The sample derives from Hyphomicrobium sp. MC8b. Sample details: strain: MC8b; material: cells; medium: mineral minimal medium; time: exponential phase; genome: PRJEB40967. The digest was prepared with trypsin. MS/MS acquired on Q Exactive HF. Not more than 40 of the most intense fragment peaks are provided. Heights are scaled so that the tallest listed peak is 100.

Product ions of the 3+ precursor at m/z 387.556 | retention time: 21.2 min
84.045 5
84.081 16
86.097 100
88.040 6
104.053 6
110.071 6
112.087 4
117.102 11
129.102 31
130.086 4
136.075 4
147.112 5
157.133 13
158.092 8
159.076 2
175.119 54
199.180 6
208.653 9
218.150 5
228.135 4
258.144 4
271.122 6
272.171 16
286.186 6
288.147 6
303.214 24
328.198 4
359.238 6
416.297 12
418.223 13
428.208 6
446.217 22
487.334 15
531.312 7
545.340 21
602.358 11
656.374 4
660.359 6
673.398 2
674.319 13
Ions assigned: y1 at 175.119, y2 at 303.214, y3 at 416.297, y3²⁺ at 208.653, y4 at 487.334, y5 at 602.358, b2 at 288.147, b4 at 446.217, y1-NH3 at 158.092, y2-NH3 at 286.186, b2-NH3 at 271.122, b4-H2O at 428.208, a4 at 418.223, AS internal at 159.076, imm K-NH3 at 84.081, imm L/I at 86.097, imm D at 88.040, imm M at 104.053, imm R-NH3 at 112.087
Top hit: MRASIDALKR
ID confidence: uncertain
Lower-ranked matches: MRASLDALKR, uncertain
Precursor neutral mass: 1159.646 Da